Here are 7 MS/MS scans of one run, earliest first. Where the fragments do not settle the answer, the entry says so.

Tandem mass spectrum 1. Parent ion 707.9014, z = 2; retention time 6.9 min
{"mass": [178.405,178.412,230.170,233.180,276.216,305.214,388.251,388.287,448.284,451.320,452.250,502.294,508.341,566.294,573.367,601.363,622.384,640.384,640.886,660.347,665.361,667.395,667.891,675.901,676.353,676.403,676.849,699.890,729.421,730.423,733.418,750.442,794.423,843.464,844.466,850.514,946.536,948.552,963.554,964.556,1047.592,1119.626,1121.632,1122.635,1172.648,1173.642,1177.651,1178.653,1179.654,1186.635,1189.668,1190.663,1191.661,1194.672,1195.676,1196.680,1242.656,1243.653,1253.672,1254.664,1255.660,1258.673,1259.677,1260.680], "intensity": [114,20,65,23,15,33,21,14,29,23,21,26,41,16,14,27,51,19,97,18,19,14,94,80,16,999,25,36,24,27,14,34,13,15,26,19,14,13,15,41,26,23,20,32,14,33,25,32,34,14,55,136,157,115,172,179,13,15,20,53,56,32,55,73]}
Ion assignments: tag ion at 305.214 | y(1) at 451.320 | b(1) at 452.250 | b(2)-64 at 502.294 | y(2) at 508.341 | b(2) at 566.294 | b(3)-64 at 601.363 | y(3) at 622.384 | b(3) at 665.361 | p-64^2 at 675.901 | b(4)-64 at 729.421 | y(4)-17 at 733.418 | y(4) at 750.442 | b(5)-64 at 843.464 | y(6)-17 at 946.536 | y(6) at 963.554
Match: [TMTpro]-M[Oxidation]NVQNGK[TMTpro] - probable, 90%
Residues the ladder does not order: none

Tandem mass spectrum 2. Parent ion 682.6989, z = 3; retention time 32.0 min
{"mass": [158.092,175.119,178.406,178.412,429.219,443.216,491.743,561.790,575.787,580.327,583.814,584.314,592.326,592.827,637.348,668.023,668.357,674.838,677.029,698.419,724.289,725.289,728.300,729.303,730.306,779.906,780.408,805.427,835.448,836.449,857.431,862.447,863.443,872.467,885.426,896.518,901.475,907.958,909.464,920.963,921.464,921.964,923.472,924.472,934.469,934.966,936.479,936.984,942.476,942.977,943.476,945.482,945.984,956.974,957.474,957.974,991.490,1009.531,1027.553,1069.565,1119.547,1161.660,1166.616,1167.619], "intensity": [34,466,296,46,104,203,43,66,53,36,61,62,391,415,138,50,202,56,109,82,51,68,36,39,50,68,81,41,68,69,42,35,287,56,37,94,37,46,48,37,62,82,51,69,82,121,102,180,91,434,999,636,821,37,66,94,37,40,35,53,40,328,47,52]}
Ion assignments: y(1)-17 at 158.092 | y(1) at 175.119 | b(3) at 580.327 | b(4) at 637.348 | p-17^3 at 677.029 | y(6) at 698.419 | a(6) at 857.431 | b(6) at 885.426 | y(8) at 896.518 | y(11) at 1161.660
Match: [TMTpro]-SSTGPEPPAPTPLLAER + a sodium ion in place of a proton (+21.982 Da) (site open) - possible, 40%

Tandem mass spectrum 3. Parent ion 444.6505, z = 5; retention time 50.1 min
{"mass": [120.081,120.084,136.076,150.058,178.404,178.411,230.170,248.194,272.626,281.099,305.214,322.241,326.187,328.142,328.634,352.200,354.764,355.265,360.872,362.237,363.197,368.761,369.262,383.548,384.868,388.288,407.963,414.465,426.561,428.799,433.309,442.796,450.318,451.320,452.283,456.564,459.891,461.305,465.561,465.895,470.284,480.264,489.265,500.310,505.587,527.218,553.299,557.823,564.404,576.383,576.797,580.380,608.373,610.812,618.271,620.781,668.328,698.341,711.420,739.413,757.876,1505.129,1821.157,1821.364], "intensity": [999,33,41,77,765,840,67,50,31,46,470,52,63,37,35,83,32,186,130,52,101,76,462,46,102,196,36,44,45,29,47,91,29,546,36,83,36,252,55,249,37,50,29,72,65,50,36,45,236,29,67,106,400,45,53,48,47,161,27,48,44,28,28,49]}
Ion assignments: immonium F at 120.081 | tag ion at 305.214 | b(1)^2 at 369.262 | y(1)-18 at 433.309 | b(2)^2 at 442.796 | y(1) at 451.320 | b(3)^2 at 500.310 | y(6)^2 at 553.299 | b(4)^2 at 557.823 | y(2) at 564.404 | y(7)^2 at 610.812 | y(8)^2 at 668.328 | b(6)^2 at 698.341
Match: [TMTpro]-K[TMTpro]FDDENFILK[TMTpro] with a calcium ion in place of two protons (+37.947 Da) (unlocalised) - probable, 90%

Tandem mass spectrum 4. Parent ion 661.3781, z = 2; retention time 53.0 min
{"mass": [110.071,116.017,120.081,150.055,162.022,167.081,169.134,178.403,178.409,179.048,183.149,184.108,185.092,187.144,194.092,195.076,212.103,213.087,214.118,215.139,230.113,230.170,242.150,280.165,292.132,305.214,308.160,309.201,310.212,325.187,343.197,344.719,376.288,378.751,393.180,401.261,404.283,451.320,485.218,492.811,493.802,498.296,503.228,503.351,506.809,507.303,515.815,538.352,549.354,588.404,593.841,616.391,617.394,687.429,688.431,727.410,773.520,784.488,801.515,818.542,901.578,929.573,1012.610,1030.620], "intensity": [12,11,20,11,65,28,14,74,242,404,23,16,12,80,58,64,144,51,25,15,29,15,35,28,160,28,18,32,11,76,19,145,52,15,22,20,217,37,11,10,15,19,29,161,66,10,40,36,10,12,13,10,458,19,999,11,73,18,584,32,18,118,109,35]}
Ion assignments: y(1) at 179.048 | internal TL-28 at 187.144 | internal QT-18 at 212.103 | internal VN at 214.118 | internal TL at 215.139 | internal QT at 230.113 | internal LQ at 242.150 | y(2) at 292.132 | tag ion at 305.214 | internal LQT-18 at 325.187 | internal LQT at 343.197 | a(1) at 376.288 | y(3) at 393.180 | b(1) at 404.283 | y(4)-18 at 503.228 | b(2) at 503.351 | b(3) at 617.394 | b(4) at 688.431 | a(5) at 773.520 | b(5)-17 at 784.488 | b(5) at 801.515 | a(6) at 901.578 | b(6) at 929.573 | b(7)-18 at 1012.610 | b(7) at 1030.620
Match: [TMTpro]-VVNALQTLC[Carbamidomethyl] - confident, 99%
Residues the ladder does not order: none

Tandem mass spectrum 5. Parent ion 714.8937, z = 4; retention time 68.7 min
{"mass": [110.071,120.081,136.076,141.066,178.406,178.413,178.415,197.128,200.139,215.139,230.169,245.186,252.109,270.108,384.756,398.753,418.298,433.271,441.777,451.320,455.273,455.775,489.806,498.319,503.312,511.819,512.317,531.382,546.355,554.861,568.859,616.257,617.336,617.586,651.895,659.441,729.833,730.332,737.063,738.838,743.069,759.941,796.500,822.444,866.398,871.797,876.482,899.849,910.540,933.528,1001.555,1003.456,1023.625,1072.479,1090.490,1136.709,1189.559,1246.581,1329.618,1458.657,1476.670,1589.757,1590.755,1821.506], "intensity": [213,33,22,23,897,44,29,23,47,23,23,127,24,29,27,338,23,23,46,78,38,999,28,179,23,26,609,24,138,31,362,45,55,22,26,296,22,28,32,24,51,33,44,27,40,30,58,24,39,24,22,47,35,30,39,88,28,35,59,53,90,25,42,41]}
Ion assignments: immonium H at 110.071 | y(2) at 245.186 | internal HN at 252.109 | b(5)^2 at 398.753 | b(2) at 433.271 | b(6)^2 at 455.775 | b(7)-18^2 at 503.312 | b(7)^2 at 512.317 | b(3) at 546.355 | b(8)^2 at 568.859 | internal PSQSTD at 616.257 | b(10)-18^2 at 651.895 | b(4) at 659.441 | b(5) at 796.500 | b(14)^2 at 876.482 | b(6) at 910.540 | b(16)^2 at 1001.555 | b(7) at 1023.625 | b(8) at 1136.709
Match: [TMTpro]-AGLLHNILPSQSTDLHHSVGTELL - probable, 90%
Residues the ladder does not order: A1-G2, P9-D14, L15-H16, H17-E22

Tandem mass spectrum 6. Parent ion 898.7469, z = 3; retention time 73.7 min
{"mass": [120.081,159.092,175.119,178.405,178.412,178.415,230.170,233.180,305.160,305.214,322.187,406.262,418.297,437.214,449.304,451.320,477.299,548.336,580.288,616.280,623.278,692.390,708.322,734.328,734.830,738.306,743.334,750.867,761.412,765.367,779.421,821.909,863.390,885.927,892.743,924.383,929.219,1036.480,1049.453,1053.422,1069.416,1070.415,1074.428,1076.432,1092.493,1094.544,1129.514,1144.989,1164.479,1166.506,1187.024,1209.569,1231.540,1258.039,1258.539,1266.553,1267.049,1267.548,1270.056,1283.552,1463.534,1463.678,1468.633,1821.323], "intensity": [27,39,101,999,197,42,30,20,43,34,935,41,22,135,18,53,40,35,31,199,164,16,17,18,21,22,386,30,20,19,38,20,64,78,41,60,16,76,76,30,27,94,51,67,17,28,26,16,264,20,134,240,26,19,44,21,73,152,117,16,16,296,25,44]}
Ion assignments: immonium F at 120.081 | immonium W at 159.092 | y(1) at 175.119 | y(2)-17 at 305.160 | tag ion at 305.214 | y(2) at 322.187 | b(1) at 406.262 | y(3) at 437.214 | a(2) at 449.304 | b(2) at 477.299 | b(3) at 548.336 | y(5) at 623.278 | b(5) at 692.390 | y(6) at 738.306 | b(6)-18 at 761.412 | b(6) at 779.421 | p-18^3 at 892.743 | y(7) at 924.383 | y(8) at 1053.422 | b(8) at 1094.544 | y(20)^2 at 1144.989 | y(9) at 1166.506 | b(9) at 1231.540 | y(12) at 1463.678
Match: [TMTpro]-TAAGSSWEDPSLLEWDADDFR + a sodium ion in place of a proton (+21.982 Da) (site open) - probable, 90%

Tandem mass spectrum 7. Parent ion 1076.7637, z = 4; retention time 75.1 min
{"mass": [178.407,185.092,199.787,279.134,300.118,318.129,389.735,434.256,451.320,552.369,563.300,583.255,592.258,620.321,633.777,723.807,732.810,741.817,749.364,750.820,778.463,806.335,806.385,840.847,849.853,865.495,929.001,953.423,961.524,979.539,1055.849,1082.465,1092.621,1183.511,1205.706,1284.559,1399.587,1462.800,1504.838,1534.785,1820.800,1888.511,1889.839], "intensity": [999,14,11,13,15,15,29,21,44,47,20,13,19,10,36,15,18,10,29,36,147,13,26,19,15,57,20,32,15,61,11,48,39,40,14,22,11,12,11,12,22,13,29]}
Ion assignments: internal TTD-18 at 300.118 | internal TTD at 318.129 | y(4)^2 at 389.735 | b(1) at 434.256 | y(1) at 451.320 | y(2) at 552.369 | b(2) at 563.300 | b(3) at 620.321 | b(4) at 749.364 | y(4) at 778.463 | b(5) at 806.385 | y(5) at 865.495 | b(6) at 953.423 | y(6)-18 at 961.524 | y(6) at 979.539 | b(7) at 1082.465 | y(7) at 1092.621 | b(8) at 1183.511 | y(8) at 1205.706 | b(9) at 1284.559 | b(10) at 1399.587 | y(10) at 1462.800
Match: [TMTpro]-EEGEGM[Oxidation]ETTDTESVSSASTYTQ[Deamidated]SLEQLLNSPETK[TMTpro] - possible, 55%; else [TMTpro]-EEGEGM[Oxidation]ETTDTESVSSASTYTQSLEQLLNSPETK[TMTpro] as its M+1 isotope - unlikely, 20%; else [TMTpro]-EEGEGM[Oxidation]ETTDTESVSSASTYTQSLEQ[Deamidated]LLNSPETK[TMTpro] - unlikely, 10%

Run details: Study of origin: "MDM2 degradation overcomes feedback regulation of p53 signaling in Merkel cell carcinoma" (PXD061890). The sample was sourced from Homo sapiens. Cells lysed in 8 M urea/EPPS, reduced (TCEP), alkylated (iodoacetamide), methanol-chloroform precipitated, trypsin digested, TMT labelled and fractionated; analysed on Orbitrap Fusion Lumos. The proteins were cleaved with trypsin. Fragmentation was carried out by HCD, with Orbitrap Fusion Lumos as the instrument.